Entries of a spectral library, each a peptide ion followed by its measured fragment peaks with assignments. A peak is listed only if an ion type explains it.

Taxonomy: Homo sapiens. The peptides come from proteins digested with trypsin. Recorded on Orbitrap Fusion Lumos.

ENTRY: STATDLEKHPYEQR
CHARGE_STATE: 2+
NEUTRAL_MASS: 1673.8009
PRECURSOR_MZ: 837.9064
m/z	rel. int.	ion
110.071	12	imm H
175.118	21	y1
242.113	13	b3-H2O
303.178	24	y2
458.192	16	b5-H2O
692.335	100	y5
743.861	14	y12(2+)
828.886	19	precursor-H2O(2+)
829.397	78	y6
957.482	36	y7
965.460	50	b9-H2O
1086.528	29	y8
$$$$
Conf.: almost certain, 99%